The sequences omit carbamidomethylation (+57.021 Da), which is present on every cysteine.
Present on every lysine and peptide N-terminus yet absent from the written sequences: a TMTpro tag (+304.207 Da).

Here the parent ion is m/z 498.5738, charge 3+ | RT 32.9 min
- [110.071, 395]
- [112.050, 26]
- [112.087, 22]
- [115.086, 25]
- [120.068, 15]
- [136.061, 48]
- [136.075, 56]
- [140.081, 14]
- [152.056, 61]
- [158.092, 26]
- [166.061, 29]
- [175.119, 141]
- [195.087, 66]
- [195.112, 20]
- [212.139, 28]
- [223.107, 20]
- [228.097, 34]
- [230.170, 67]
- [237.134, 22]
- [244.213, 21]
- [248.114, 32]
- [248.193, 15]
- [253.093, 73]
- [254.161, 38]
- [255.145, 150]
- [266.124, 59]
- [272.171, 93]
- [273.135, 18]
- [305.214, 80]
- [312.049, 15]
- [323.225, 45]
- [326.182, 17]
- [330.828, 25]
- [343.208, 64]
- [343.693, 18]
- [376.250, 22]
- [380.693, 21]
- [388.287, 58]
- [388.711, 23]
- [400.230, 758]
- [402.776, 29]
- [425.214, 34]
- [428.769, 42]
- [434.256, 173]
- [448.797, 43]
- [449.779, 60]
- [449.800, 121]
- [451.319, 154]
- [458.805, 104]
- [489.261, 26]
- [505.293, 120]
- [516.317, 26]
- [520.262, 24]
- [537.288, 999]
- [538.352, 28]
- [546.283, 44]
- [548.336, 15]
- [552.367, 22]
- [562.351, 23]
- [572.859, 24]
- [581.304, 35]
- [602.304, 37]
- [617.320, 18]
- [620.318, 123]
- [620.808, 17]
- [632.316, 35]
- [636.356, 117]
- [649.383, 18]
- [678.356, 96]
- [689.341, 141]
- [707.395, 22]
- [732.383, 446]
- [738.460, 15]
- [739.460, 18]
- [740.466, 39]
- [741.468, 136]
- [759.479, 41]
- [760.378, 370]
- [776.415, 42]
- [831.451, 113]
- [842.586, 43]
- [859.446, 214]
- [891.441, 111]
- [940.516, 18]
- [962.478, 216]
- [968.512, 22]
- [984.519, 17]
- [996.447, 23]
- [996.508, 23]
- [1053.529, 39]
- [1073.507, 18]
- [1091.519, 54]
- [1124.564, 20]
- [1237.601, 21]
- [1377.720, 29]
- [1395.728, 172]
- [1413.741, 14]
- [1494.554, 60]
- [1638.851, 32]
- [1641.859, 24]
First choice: EADS[Phospho]AVHGAPR - almost certain
PTMs: phosphorylation on S4; Theoretical neutral mass: 1492.6996 Da; Precursor error: -0.0 ppm; Bond coverage: 10 of 10; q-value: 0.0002; Observed mass: 1492.700 Da; Residues whose order the peaks leave open: none
Ion assignments: {"immonium H": 110.071, "immonium R-NH3": 112.087, "y1-NH3+": 158.092, "y1+": 175.119, "internal HG": 195.087, "internal VH": 237.134, "y2-H2O+": 254.161, "y2-NH3+": 255.145, "internal HGA": 266.124, "y2+": 272.171, "whole tag": 305.214, "y3-NH3+": 326.182, "y3+": 343.208, "y8-H3PO4++": 388.711, "y4+": 400.230, "b1+": 434.256, "b2+": 505.293, "y5-NH3+": 520.262, "y5+": 537.288, "b3-H2O+": 602.304, "b3+": 620.318, "y6+": 636.356, "b4-H3PO4+": 689.341, "y7+": 707.395, "b5-H3PO4+": 760.378, "y8-H3PO4+": 776.415, "b6-H3PO4+": 859.446, "y9-H3PO4+": 891.441, "y10-H3PO4+": 962.478, "b7-H3PO4+": 996.508, "b8-H3PO4+": 1053.529, "b9-H3PO4+": 1124.564}

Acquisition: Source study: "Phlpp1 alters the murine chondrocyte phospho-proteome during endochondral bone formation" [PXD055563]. The sample analysed here came from Mus musculus. Recorded for this sample: material: chondrocytes; extract: phosphopeptide enriched (Fe-NTA); fraction: 01. Digestion enzyme: trypsin. Analysis was carried out on Orbitrap Fusion Lumos.